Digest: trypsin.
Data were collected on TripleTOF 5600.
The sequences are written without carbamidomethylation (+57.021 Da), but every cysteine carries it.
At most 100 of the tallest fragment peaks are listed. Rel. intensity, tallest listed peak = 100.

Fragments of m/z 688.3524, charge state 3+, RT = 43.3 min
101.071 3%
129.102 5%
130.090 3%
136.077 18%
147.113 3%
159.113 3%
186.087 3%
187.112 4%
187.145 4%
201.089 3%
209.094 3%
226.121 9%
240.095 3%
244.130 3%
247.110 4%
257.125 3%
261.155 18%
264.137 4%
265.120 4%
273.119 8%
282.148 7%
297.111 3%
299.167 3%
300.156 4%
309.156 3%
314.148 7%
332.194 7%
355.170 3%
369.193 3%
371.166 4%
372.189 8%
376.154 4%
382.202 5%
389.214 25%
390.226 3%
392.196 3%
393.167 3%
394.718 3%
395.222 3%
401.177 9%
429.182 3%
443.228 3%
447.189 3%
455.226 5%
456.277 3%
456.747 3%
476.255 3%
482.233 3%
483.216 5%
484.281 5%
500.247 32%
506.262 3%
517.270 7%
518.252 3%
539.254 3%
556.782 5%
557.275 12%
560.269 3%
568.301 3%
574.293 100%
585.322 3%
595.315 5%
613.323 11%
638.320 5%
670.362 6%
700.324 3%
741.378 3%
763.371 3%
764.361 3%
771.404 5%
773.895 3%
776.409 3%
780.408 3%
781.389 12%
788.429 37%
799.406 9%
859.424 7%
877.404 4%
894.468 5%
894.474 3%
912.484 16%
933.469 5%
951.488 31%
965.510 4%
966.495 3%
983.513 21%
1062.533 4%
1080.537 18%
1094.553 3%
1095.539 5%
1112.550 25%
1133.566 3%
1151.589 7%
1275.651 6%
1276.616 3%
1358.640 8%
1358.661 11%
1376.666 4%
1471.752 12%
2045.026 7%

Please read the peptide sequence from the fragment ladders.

A neutral mass of 2062.035 Da follows from the precursor at m/z 688.3524 with charge 3+.

y ladder from the C-terminus, baseline water + proton = 19.018:
y1 147.113: +128.095 = K
y2 261.155: +114.042 = N
y3 332.194: +71.039 = A
y4 389.214: +57.020 = G
y5 517.270: +128.056 = Q
y6 574.293: +57.023 = G
y8 788.429: +214.136 = a gap that fits L/I + T (order open)
y9 951.488: +163.059 = Y
y10 1080.537: +129.049 = E
y11 1151.589: +71.052 = A
The gap from the last y ion to the whole peptide (MH+) is 911.45, which corresponds to an unresolved gap

Reading from the N-terminal end, the b series starts at a proton (1.007):
b(n) 244.130: +243.123 = a gap that fits D + K, or R + S (order open)
b(n) 372.189: +128.059 = Q
b(n) 500.247: +128.058 = Q
b(n) 799.406: +299.159 = a gap that fits L/I + W (order open)
b(n) 912.484: +113.078 = L/I
b(n) 983.513: +71.029 = A
b(n) 1112.550: +129.037 = E
b(n) 1376.666: +264.116 = a gap that fits T + Y (order open)

The complement of y 788.429 lies 101.05 from b 1376.666: T
The complement of y 574.293 lies 113.09 from b 1376.666: L/I

Partial sequence: {243.123}QQ{299.159}LAEYTLGQGANK. I and L are not distinguished.

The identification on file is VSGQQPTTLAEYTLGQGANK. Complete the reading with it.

243.123 Da is VSG, whose residues add up to 243.122.
299.159 Da is PTT, whose residues add up to 299.148.
The whole peptide comes to 2062.033 Da, against 2062.035 measured.

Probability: 0.99
Peak assignments: 101.071 Q immonium, 129.102 y1-H2O, 136.077 Y immonium, 147.113 y1, 159.113 a2, 186.087 int. GQ, 201.089 int. AE, 226.121 b3-H2O, 244.130 b3, 247.110 int. YT-H2O, 257.125 int. QQ, 261.155 y2, 265.120 int. YT, 273.119 int. SGQ, 282.148 int. PTT-H2O, 300.156 int. PTT, 314.148 int. GQQ, 332.194 y3, 371.166 int. QGAN, 372.189 b4, 389.214 y4, 394.718 y8++, 401.177 int. SGQQ, 455.226 int. QQPT, 476.255 y9++, 482.233 b5-H2O, 483.216 b5-NH3, 484.281 int. PTTLA, 500.247 b5, 517.270 y5, 557.275 y6-NH3, 574.293 y6, 613.323 int. PTTLAE, 670.362 y7-NH3, 771.404 y8-NH3, 773.895 y15-NH3++, 781.389 b8-H2O, 788.429 y8, 799.406 b8, 894.468 b9-H2O, 912.484 b9, 933.469 y9-H2O, 951.488 y9, 965.510 b10-H2O, 966.495 b10-NH3, 983.513 b10, 1062.533 y10-H2O, 1080.537 y10, 1094.553 b11-H2O, 1095.539 b11-NH3, 1112.550 b11, 1133.566 y11-H2O, 1151.589 y11, 1358.661 b13-H2O, 1376.666 b13, 1471.752 b14-H2O